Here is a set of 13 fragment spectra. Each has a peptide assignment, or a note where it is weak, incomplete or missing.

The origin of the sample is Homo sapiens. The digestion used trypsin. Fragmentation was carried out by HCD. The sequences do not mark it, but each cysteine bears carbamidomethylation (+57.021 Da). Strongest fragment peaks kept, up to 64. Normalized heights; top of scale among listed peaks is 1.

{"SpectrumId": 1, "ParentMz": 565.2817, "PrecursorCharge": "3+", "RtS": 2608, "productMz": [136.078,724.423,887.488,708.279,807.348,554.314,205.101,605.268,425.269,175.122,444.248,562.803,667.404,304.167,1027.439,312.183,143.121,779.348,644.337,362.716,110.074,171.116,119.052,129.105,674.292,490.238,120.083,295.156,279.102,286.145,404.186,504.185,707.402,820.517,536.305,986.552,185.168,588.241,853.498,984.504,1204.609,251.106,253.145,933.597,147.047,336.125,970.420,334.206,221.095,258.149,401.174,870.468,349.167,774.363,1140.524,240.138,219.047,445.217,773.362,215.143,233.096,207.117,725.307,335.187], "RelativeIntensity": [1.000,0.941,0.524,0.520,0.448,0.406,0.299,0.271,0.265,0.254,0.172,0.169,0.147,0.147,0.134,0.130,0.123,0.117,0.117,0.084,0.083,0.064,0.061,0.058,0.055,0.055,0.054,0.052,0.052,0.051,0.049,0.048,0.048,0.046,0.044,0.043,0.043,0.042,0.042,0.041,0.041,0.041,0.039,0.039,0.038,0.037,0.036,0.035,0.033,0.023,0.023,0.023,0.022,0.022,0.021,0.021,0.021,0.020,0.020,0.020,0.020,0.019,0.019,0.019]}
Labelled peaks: 110.07 imm(H), 136.08 imm(Y), 143.12 int(GL-CO), 171.12 int(GL), 175.12 y1, 221.10 int(YG), 295.16 y2-NH3, 312.18 y2, 334.21 y5(2+), 362.72 y6(2+), 404.19 b7(2+), 425.27 y3, 444.25 y7(2+), 536.31 y4-H2O, 554.31 y4, 667.40 y5, 707.40 y6-NH3, 724.42 y6, 870.47 y7-NH3, 887.49 y7, 986.55 y8
Proposed sequence: (ac)-YDGKDSVYGLELHR (probable, 90%) or YDGK(ac)DSVYGLELHR (unlikely, 5%)
These differ only in where the modification sits.
Bond coverage: 8 of 13

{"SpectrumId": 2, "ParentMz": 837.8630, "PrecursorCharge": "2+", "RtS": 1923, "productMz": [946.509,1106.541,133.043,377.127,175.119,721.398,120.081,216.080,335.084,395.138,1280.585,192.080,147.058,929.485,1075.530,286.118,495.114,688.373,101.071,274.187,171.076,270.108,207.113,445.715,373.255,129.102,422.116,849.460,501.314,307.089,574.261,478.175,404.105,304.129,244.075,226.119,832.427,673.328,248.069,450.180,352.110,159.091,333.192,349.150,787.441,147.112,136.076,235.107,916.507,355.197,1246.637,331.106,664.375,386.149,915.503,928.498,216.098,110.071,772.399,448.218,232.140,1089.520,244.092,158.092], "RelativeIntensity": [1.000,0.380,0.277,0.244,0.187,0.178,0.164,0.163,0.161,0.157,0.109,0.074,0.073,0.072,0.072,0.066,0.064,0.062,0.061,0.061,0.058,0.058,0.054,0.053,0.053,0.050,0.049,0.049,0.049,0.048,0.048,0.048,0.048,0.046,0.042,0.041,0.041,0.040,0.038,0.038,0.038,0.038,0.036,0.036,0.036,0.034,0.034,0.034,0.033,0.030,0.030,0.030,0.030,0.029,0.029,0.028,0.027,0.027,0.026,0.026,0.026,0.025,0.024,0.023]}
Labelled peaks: 101.07 imm(Q), 120.08 imm(F), 133.04 imm(C(cam)), 136.08 imm(Y), 158.09 y1-NH3, 175.12 y1, 226.12 int(PQ), 248.07 int(SC), 274.19 y2, 349.15 int(QGY), 373.26 y3, 386.15 int(CPQ), 448.22 int(GYQV), 501.31 y4, 574.26 int(PQGYQ), 664.38 y5, 673.33 int(PQGYQV), 721.40 y6, 832.43 y7-NH3, 849.46 y7, 929.49 y8-NH3, 946.51 y8, 1089.52 y9-NH3, 1106.54 y9
Proposed sequence: (carb)-FSCMCPQGYQVVR (confident, 99%)
Bond coverage: 9 of 12

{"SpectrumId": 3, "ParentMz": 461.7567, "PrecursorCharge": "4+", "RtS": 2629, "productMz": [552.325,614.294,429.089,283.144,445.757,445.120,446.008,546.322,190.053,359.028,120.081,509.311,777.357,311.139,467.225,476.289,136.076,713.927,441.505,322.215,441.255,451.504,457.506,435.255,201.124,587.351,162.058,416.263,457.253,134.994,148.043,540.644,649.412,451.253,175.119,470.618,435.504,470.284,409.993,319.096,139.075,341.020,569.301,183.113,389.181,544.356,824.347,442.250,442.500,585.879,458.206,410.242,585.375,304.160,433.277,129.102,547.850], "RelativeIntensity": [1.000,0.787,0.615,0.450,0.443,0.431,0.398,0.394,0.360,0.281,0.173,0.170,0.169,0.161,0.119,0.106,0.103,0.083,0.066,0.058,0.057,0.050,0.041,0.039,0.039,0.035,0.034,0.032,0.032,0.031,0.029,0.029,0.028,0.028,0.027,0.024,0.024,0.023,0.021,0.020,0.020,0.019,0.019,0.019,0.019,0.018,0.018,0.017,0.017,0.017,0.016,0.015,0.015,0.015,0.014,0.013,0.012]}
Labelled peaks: 162.06 a1, 175.12 y1, 190.05 b1, 319.10 b2, 322.22 y5(2+), 416.26 y3, 433.28 y10(3+), 445.76 precursor-CH4SO(4+), 446.01 precursor-CH4SO(4+) iso1, 457.25 precursor-H2O(4+), 457.51 precursor-NH3(4+), 476.29 y11(3+), 509.31 y12(3+), 544.36 y4, 552.33 y13(3+), 585.38 y9(2+), 585.88 y9(2+) iso1, 649.41 y10(2+), 713.93 y11(2+)
Proposed sequence: (ac)-M(ox)EVEQLRKEVKLQR (confident, 99%)
Bond coverage: 9 of 13

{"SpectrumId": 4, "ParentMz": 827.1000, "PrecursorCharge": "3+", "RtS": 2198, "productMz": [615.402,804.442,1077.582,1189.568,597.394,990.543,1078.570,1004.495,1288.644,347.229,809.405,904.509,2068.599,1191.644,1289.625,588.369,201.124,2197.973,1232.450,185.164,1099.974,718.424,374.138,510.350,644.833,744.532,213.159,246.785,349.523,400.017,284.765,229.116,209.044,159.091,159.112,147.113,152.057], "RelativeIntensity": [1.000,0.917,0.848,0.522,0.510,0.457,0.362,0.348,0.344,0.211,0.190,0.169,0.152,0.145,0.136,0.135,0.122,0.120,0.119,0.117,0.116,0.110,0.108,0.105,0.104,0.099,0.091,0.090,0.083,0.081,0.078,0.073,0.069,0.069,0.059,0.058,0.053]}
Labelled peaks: 147.11 y1, 185.16 a2, 213.16 b2, 347.23 y3, 588.37 y5, 804.44 y7, 990.54 y9, 1004.50 b9, 1077.58 y10, 1289.63 b12
Proposed sequence: LVEGLDQ(deam)FTGEVISSVSELQSLK (likely, 65%) or LVEGLDQFTGEVISSVSELQSLK as its M+1 isotope (unlikely, 25%)
The extra dalton could be deamidation or an isotope peak.

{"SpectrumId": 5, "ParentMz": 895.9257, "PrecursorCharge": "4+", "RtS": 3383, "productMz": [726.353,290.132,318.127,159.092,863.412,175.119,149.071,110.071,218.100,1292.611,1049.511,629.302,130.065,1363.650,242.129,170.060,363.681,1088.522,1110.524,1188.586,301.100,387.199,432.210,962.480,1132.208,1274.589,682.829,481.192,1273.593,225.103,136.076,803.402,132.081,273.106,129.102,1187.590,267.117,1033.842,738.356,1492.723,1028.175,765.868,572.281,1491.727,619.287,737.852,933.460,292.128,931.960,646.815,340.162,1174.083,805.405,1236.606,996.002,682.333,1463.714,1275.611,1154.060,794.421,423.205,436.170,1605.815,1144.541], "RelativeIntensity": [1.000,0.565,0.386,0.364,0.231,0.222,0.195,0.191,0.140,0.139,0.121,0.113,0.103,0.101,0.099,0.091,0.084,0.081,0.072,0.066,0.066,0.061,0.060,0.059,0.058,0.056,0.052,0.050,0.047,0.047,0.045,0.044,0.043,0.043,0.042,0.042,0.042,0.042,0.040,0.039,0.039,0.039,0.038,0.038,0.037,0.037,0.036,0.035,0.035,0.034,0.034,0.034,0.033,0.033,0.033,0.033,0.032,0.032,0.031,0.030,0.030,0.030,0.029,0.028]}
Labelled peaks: 110.07 imm(H), 136.08 imm(Y), 159.09 imm(W), 175.12 y1, 290.13 a2, 318.13 b2, 340.16 int(PGGQ), 363.68 y7(2+), 387.20 y3, 423.21 y8-H2O(2+), 432.21 y8(2+), 481.19 b3, 572.28 y5, 629.30 y6, 646.82 y12(2+), 682.33 y13(2+), 682.83 y13(2+) iso1, 726.35 y7, 737.85 y14-NH3(2+), 738.36 y14-NH3(2+) iso1, 863.41 y8, 962.48 y9, 1033.84 y28(3+), 1049.51 y10, 1144.54 b19(2+), 1274.59 b10, 1292.61 y12, 1363.65 y13, 1492.72 y27-H2O(2+)
Proposed sequence: WMYPSDRPLQSNDKEQLQAGWSVHPGGQPDR as its M+1 isotope (possible, 55%) or WMYPSDRPLQSNDKEQLQ(deam)AGWSVHPGGQPDR (unlikely, 15%) or WMYPSDRPLQSNDKEQ(deam)LQAGWSVHPGGQPDR (unlikely, 15%)

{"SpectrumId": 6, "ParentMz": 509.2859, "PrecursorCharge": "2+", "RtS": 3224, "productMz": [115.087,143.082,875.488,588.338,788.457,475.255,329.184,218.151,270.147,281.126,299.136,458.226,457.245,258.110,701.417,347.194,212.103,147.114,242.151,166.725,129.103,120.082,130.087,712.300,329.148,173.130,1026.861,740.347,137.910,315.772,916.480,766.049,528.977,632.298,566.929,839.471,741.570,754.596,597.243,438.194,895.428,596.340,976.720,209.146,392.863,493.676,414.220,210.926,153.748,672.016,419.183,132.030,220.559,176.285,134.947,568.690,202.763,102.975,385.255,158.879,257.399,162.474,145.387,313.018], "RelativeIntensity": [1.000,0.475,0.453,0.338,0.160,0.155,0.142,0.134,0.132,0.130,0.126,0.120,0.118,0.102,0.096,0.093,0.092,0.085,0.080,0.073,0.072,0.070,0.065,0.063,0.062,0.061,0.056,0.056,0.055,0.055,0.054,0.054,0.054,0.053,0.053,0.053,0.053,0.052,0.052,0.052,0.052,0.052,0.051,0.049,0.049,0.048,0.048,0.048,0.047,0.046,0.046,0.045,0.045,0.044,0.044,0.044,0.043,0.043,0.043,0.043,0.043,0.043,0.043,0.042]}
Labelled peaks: 115.09 a1, 129.10 y1-H2O, 130.09 y1-NH3, 143.08 b1, 147.11 y1, 212.10 b2-H2O, 218.15 y2, 242.15 int(LQ), 258.11 int(QE), 299.14 b3-H2O, 329.15 int(QEA), 329.18 y3-H2O, 347.19 y3, 457.25 y4-H2O, 458.23 y4-NH3, 475.26 y4, 588.34 y5, 701.42 y6, 788.46 y7, 875.49 y8
Proposed sequence: (carb)-VSSLLQEAK (confident, 99%)
Bond coverage: 8 of 8

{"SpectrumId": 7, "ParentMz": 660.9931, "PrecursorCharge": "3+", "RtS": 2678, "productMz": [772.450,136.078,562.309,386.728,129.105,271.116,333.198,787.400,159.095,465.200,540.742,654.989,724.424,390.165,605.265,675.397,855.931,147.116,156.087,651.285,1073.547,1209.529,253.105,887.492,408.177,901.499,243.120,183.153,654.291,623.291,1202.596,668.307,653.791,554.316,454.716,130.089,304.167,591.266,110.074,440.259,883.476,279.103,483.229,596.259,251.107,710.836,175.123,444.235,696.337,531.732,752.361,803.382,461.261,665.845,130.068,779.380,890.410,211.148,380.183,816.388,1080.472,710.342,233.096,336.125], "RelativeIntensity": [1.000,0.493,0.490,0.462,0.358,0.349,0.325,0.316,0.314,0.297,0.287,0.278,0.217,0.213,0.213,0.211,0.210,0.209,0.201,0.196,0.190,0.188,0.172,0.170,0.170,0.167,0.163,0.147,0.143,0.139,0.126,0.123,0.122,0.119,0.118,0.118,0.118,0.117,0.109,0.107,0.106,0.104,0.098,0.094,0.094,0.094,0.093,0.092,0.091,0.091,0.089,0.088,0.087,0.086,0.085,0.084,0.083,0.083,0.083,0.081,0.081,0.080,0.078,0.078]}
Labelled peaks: 110.07 imm(H), 129.11 a1, 130.09 y1-NH3, 147.12 y1, 159.10 imm(W), 333.20 y2, 386.73 y6(2+), 454.72 b7(2+), 483.23 b8(2+), 531.73 b9-H2O(2+), 540.74 b9(2+), 562.31 y4, 596.26 b10-H2O(2+), 605.27 b10(2+), 653.79 b11(2+), 654.29 b11(2+) iso1, 654.99 precursor-H2O(3+), 710.34 b12(2+), 752.36 b13-NH3(2+), 772.45 y6, 816.39 b14-NH3(2+), 883.48 y7-H2O, 890.41 b7-H2O, 1073.55 y9, 1080.47 b9, 1209.53 b10
Proposed sequence: (carb)-IQHGWKDGDEPLTQWK (confident, 99%)
Bond coverage: 8 of 15

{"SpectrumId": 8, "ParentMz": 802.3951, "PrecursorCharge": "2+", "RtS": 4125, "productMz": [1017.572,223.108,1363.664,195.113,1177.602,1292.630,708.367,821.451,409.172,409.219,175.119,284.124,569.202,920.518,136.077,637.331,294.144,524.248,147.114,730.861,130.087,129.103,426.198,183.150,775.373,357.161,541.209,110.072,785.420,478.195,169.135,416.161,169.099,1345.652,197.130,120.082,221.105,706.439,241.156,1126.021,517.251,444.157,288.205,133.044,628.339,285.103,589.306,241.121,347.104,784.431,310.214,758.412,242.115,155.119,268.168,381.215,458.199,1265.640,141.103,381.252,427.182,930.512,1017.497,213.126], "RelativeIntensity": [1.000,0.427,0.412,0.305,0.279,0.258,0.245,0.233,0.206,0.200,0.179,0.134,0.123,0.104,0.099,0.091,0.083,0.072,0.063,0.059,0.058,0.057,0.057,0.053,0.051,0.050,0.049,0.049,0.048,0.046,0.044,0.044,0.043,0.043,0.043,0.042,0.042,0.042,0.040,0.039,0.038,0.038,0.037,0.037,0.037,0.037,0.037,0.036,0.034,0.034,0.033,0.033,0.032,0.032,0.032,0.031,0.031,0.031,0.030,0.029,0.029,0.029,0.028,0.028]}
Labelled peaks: 120.08 imm(F), 133.04 imm(C(cam)), 141.10 int(PA-CO), 169.10 int(PA), 169.14 int(PV-CO), 175.12 y1, 197.13 int(PV), 213.13 a2, 223.11 b2-H2O, 241.12 b2, 284.12 int(PAD), 294.14 b3-H2O, 310.21 int(PVI), 347.10 int(ADC), 357.16 int(CPV), 381.25 int(PVIA), 409.17 b4-H2O, 409.22 y3, 427.18 b4, 444.16 int(PADC), 524.25 y4, 541.21 int(PADCP), 569.20 b5-H2O, 589.31 y10(2+), 637.33 y5, 708.37 y6, 730.86 y13(2+), 821.45 y7, 920.52 y8, 1017.57 y9, 1177.60 y10, 1292.63 y11, 1345.65 y12-H2O, 1363.66 y12
Proposed sequence: (ac)-TPADCPVIAIDSFR (confident, 99%)
Bond coverage: 12 of 13

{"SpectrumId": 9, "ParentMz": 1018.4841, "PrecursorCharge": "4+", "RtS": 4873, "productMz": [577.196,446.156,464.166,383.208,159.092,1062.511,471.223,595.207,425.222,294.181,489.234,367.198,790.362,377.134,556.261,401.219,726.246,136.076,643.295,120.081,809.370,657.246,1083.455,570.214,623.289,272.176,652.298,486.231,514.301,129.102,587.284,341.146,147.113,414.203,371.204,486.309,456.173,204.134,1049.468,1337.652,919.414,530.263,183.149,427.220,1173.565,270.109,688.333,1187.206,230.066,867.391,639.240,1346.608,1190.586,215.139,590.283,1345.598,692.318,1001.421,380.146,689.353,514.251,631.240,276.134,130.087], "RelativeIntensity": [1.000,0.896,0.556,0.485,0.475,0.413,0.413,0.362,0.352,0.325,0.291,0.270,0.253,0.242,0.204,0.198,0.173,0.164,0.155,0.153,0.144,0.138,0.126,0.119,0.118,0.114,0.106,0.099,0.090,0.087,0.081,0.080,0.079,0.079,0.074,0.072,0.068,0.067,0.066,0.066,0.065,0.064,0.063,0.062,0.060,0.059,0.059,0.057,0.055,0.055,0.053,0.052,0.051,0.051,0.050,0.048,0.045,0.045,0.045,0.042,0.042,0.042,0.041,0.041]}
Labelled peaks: 120.08 imm(F), 129.10 y1-H2O, 130.09 y1-NH3, 136.08 imm(Y), 147.11 y1, 159.09 imm(W), 215.14 b2, 270.11 int(PGD), 341.15 int(PGDA), 371.20 y3, 380.15 int(TDY), 383.21 b3-H2O, 401.22 b3, 427.22 int(PITD), 486.23 y4, 486.31 a4, 489.23 y12(3+), 514.30 b4, 590.28 int(PITDY), 623.29 y5, 689.35 int(PITDYV), 692.32 int(PGVWHD), 809.37 y6, 1062.51 y9, 1337.65 y11
Proposed sequence: LTWIPGDANNSPITDYVVQFEEDQFQPGVWHDHSK as its M+1 isotope (likely, 80%)

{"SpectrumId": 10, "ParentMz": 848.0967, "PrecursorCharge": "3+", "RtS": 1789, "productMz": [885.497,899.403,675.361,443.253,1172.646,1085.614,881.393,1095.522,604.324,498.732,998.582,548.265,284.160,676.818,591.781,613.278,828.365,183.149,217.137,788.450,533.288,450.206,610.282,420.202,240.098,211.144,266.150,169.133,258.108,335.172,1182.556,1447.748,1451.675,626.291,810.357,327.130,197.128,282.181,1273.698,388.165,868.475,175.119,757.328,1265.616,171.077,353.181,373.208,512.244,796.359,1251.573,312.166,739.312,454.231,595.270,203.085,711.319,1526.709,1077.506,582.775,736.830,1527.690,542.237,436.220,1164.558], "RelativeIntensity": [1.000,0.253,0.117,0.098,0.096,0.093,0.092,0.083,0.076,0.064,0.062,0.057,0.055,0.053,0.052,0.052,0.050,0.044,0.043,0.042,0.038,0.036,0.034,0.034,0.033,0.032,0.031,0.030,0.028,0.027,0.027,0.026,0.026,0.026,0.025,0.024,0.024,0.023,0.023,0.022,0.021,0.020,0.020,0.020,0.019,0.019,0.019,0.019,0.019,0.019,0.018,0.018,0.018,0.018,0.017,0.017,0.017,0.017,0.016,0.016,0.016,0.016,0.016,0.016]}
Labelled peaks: 169.13 int(PV-CO), 175.12 y1, 183.15 int(LP-CO), 197.13 int(PV), 203.09 b2, 211.14 int(LP), 266.15 int(PVS-H2O), 282.18 int(PLA), 284.16 int(PVS), 388.17 b5, 420.20 y3, 443.25 y8(2+), 533.29 y4, 542.24 b7, 595.27 b8-H2O, 604.32 y5, 613.28 b8, 675.36 y6, 739.31 b10-H2O, 757.33 b10, 788.45 y7, 810.36 b11-H2O, 828.37 b11, 868.48 y8-NH3, 881.39 b12-H2O, 885.50 y8, 899.40 b12, 998.58 y9, 1077.51 b14-H2O, 1085.61 y10, 1095.52 b14, 1164.56 b15-H2O, 1172.65 y11, 1182.56 b15, 1251.57 b16-H2O, 1273.70 y12, 1447.75 y14
Proposed sequence: MAAGGPGAGSAAPVSSTSSLPLAALNMR (confident, 99%)
Bond coverage: 20 of 27

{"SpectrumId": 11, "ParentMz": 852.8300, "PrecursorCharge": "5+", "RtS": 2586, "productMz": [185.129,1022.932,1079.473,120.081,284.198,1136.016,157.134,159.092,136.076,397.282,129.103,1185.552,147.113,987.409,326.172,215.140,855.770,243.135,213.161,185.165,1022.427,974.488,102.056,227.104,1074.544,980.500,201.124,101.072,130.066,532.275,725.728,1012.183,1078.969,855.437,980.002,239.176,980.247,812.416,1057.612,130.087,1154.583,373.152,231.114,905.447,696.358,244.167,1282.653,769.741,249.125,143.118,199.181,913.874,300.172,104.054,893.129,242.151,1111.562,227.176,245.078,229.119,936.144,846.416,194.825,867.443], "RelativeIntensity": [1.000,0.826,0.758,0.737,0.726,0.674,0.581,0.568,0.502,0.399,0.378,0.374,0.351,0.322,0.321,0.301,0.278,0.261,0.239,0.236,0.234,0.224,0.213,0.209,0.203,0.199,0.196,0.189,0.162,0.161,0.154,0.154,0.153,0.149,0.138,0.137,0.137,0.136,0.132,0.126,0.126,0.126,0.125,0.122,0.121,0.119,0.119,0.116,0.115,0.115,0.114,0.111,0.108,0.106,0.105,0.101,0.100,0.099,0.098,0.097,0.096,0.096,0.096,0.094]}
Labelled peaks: 101.07 imm(Q), 102.06 a1, 104.05 imm(M), 120.08 imm(F), 129.10 y1-H2O, 130.09 y1-NH3, 147.11 y1, 159.09 imm(W), 215.14 a2, 243.14 b2, 326.17 b3-H2O, 532.28 int(MPRF), 696.36 int(PEVLQE), 725.73 y18(3+), 812.42 y20(3+), 855.44 y21(3+), 855.77 y21(3+) iso1, 893.13 y22(3+), 936.14 y23(3+), 974.49 y24(3+), 1012.18 y25(3+), 1282.65 y21(2+)
Proposed sequence: ELTPEVLQEWLDELEEMMLVVHMPRFRIEDGFSLK as its M+1 isotope (possible, 45%) or ELTPEVLQ(deam)EWLDELEEMMLVVHMPRFRIEDGFSLK (possible, 45%)
The extra dalton could be deamidation or an isotope peak.

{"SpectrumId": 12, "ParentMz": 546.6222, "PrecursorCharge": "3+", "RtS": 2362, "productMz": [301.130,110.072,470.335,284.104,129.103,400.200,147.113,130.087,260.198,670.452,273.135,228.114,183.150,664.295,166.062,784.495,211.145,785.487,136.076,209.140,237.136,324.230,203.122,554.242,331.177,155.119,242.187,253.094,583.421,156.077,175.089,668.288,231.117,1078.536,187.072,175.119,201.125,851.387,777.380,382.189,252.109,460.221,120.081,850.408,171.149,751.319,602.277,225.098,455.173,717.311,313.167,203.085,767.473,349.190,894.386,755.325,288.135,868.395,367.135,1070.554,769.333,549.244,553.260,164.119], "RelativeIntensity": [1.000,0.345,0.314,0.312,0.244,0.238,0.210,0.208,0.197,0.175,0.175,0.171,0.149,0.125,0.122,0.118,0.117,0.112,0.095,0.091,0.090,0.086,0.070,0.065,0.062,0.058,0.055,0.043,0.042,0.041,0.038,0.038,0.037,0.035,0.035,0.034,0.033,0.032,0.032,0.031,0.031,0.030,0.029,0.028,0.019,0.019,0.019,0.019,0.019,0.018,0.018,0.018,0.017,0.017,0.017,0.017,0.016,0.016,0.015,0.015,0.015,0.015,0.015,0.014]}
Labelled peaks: 110.07 imm(H), 129.10 y1-H2O, 130.09 y1-NH3, 136.08 imm(Y), 147.11 y1, 175.09 int(MA-CO), 183.15 int(LP-CO), 187.07 int(AN(deam)), 201.13 int(SL), 203.09 int(MA), 203.12 int(VM-CO), 209.14 int(HV-CO), 211.15 int(LP), 225.10 int(N(deam)H-CO), 231.12 int(VM), 237.14 int(HV), 242.19 y2-H2O, 252.11 int(HN), 253.09 int(N(deam)H), 260.20 y2, 273.14 a2, 301.13 b2, 324.23 int(LPI), 367.14 int(N(deam)HN), 382.19 b3-H2O, 400.20 b3, 455.17 int(MAN(deam)H), 470.34 y4, 583.42 y5, 602.28 b5, 670.45 y6, 717.31 b6, 767.47 y7-NH3, 784.50 y7
Proposed sequence: YHVMAN(deam)HNSLPILK (probable, 90%) or YHVMANHN(deam)SLPILK (unlikely, 10%)
These differ only in where the modification sits.
Bond coverage: 10 of 13

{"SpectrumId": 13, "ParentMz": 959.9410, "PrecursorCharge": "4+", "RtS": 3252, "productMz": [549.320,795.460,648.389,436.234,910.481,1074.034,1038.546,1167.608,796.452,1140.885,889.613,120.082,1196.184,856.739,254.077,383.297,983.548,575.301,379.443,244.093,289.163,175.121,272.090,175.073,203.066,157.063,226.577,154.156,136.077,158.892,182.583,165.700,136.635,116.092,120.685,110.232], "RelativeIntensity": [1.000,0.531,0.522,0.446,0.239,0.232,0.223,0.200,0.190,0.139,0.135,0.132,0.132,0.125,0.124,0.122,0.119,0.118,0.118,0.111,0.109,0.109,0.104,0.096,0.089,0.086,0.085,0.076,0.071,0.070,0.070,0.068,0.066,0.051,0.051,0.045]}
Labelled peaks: 120.08 imm(F), 136.08 imm(Y), 157.06 int(SS-H2O), 175.07 int(SS), 175.12 y1, 244.09 int(EN), 289.16 y2, 436.23 y3, 549.32 y4, 648.39 y5, 795.46 y6, 910.48 y7, 1038.55 y8
Proposed sequence: SRDNSRDSSQSENDYLQDCLDAIQ(deam)QDFVIFNR (unlikely, 35%) or SRDNSRDSSQSENDYLQDCLDAIQQDFVIFNR as its M+1 isotope (unlikely, 20%) or SRDNSRDSSQSEN(deam)DYLQDCLDAIQQDFVIFNR (unlikely, 10%) or SRDN(deam)SRDSSQSENDYLQDCLDAIQQDFVIFNR (unlikely, 10%)